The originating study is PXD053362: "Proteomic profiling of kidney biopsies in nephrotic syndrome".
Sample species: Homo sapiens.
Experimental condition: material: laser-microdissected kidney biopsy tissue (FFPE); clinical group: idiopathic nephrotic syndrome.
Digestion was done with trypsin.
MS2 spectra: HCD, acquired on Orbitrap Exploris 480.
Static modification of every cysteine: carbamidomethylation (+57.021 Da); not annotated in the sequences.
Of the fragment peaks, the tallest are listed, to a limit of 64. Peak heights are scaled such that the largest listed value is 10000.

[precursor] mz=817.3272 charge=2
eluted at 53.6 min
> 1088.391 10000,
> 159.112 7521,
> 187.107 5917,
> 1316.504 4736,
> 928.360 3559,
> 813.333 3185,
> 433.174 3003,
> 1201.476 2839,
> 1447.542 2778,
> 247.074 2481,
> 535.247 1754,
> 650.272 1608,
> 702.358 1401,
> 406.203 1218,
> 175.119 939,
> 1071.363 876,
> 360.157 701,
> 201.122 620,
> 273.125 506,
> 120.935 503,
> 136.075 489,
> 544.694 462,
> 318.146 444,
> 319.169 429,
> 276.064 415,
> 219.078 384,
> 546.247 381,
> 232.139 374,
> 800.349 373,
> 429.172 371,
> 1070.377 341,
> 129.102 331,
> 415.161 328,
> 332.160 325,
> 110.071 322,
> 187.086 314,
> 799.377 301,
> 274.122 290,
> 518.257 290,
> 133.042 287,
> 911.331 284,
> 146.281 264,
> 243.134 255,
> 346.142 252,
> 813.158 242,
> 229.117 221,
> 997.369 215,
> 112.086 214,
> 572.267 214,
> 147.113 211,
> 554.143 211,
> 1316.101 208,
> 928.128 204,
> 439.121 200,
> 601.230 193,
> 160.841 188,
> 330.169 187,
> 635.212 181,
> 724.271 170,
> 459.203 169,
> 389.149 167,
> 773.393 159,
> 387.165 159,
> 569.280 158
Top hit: SVMDICDYDESSGR (secure, 99%)
Modified residues: only the fixed ones
Calculated monoisotopic mass: 1632.6396 Da
Mass error: +0.2 ppm
Intensity explained: 87%
Cleavages seen: 12 of 13
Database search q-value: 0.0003
Interpreted peaks: 112.086 immonium R-NH3, 133.042 immonium C(cam), 136.075 immonium Y, 159.112 a2, 175.119 y1, 187.107 b2, 201.122 int(DI-CO), 219.078 int(MD-CO), 229.117 int(DI), 232.139 y2, 247.074 int(MD), 274.122 int(IC), 276.064 int(CD), 318.146 b3, 319.169 y3, 346.142 int(VMD), 360.157 int(MDI), 389.149 int(DIC), 406.203 y4, 415.161 b4-H2O, 433.174 b4, 535.247 y5, 544.694 y9 2+, 650.272 y6, 724.271 y12 2+, 813.333 y7, 911.331 y8-NH3, 928.360 y8, 1070.377 y9-H2O, 1071.363 y9-NH3, 1088.391 y9, 1201.476 y10, 1316.504 y11, 1447.542 y12